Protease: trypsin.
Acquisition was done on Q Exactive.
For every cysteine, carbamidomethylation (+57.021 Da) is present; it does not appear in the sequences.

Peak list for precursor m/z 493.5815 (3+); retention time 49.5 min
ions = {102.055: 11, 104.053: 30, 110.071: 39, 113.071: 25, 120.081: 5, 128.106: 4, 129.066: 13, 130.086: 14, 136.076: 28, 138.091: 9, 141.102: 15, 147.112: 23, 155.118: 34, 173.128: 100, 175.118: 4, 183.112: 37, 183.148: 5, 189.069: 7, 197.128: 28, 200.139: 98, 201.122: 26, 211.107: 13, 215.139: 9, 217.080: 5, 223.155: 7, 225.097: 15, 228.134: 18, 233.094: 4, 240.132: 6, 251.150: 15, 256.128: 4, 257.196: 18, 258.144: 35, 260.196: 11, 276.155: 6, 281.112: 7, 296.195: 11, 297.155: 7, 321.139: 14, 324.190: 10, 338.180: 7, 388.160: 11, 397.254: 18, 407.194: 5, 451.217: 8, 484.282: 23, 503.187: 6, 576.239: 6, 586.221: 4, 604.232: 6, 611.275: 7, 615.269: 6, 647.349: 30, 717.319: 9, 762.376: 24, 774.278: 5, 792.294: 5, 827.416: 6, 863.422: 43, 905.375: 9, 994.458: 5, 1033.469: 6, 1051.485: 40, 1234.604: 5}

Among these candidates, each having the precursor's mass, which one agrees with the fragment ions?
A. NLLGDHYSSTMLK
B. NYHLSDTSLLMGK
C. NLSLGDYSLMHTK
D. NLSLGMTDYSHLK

Best fit: D
In terms of matched b and y ions, the counts are 4 for A, 1 for B, 4 for C and 10 for D.

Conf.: 99%
Interpreted peaks: 104.053 is immonium M, 110.071 is immonium H, 130.086 is y1-NH3, 136.076 is immonium Y, 147.112 is y1, 173.128 is LS-CO internal, 183.112 is LS-H2O internal, 189.069 is GM internal, 200.139 is a2, 201.122 is LS internal, 211.107 is b2-NH3, 217.080 is TD internal, 223.155 is HL-CO internal, 225.097 is SH internal, 228.134 is b2, 233.094 is MT internal, 240.132 is SLG-H2O internal, 251.150 is HL internal, 258.144 is SLG internal, 260.196 is y2, 297.155 is b3-H2O, 338.180 is SHL internal, 388.160 is YSH internal, 397.254 is y3, 484.282 is y4, 503.187 is DYSH internal, 647.349 is y5, 762.376 is y6, 863.422 is y7, 994.458 is y8, 1033.469 is y9-H2O, 1051.485 is y9